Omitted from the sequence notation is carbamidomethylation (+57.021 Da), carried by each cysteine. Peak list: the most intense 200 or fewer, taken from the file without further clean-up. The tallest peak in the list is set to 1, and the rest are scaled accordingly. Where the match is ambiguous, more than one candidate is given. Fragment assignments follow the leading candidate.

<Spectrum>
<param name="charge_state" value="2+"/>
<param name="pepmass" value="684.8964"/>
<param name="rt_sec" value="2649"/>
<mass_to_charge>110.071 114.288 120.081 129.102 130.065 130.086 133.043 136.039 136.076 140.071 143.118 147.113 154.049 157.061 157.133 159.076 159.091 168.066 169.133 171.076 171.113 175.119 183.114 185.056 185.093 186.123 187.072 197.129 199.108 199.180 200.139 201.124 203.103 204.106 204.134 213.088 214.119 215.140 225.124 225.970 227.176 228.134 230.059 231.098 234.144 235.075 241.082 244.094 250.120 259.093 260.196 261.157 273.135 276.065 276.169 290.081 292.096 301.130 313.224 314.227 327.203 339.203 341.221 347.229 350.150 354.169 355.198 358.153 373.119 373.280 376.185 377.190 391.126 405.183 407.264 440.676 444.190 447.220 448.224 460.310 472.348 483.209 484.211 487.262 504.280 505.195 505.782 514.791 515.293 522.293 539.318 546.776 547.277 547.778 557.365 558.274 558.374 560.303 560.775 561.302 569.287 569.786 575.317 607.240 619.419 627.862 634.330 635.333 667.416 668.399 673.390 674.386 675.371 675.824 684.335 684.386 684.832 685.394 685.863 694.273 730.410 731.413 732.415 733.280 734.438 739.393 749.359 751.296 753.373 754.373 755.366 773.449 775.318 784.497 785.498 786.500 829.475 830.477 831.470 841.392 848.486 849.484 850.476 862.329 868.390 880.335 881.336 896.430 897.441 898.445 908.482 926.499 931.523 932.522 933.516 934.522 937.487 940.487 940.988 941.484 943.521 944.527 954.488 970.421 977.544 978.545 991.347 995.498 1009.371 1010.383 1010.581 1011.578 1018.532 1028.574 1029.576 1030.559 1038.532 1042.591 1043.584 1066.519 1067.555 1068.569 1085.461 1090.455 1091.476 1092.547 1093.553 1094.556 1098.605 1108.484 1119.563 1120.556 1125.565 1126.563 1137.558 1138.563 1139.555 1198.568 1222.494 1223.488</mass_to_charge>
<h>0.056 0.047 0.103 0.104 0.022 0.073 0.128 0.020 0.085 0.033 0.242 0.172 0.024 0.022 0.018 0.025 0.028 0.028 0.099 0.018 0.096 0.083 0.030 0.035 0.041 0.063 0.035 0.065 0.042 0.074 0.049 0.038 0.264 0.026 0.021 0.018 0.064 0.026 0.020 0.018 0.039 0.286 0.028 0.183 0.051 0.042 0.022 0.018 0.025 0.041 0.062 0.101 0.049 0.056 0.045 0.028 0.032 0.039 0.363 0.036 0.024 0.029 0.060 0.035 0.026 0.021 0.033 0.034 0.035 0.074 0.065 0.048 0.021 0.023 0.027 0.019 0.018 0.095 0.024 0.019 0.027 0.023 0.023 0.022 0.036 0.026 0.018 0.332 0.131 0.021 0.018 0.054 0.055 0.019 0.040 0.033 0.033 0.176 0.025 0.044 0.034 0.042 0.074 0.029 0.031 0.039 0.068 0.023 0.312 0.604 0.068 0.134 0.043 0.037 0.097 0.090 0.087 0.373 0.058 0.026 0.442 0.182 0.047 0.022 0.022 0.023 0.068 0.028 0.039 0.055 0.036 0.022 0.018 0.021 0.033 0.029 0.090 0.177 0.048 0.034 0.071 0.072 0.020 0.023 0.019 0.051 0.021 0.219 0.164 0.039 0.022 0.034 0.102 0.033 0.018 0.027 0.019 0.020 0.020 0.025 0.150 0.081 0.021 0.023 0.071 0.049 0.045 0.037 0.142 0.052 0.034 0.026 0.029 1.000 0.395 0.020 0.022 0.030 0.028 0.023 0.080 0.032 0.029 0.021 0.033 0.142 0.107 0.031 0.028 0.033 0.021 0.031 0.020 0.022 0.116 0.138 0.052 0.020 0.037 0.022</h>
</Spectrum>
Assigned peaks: 1028.574: y10; 1029.576: y10 isotope; 313.224: a4; 514.791: y10++; 228.134: b3; 143.118: a2; 830.477: y8; 674.386: y6; 515.293: y10++ isotope; 931.523: y9; 171.113: b2; 175.119: y1; 575.317: y5; 341.221: b4; 200.139: a3; 276.169: y2; 314.227: a4 isotope; 504.280: y4; 932.522: y9 isotope; 355.198: internal PTGV; 327.203: internal GVVA; 773.449: y7; 505.782: y10-H2O++; 539.318: b6
Putative peptide: LGGIPTGVVAVETR (99%)
PTMs: none
Elemental formula: C60H105N17O19
Bonds covered: 11 of 13
Order not fixed by the main ion series: L1-G2, V11-E12
Probably mixed in: SM[Oxidation]GLSDSGEEVNVGILADGGK/3 at m/z 684.32, with 147.113: y1; 204.134: y2; 235.075: b2; 261.157: y3; 292.096: b3; 376.185: y4; 405.183: b4; 447.220: y5; 560.303: y6; 607.240: b6; 673.390: y7; 694.273: b7; 730.410: y8; 751.296: b8; 829.475: y9; 880.335: b9; 943.521: y10; 1042.591: y11; 1222.494: b12

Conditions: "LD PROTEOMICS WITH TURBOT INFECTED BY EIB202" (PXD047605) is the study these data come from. The sample was sourced from Scophthalmus maximus. The sample: material: liver lipid droplets; time: 48 hours post-injection; treatment: PBS injection (control). The enzyme used for digestion was trypsin. Setup: Q Exactive HF, HCD.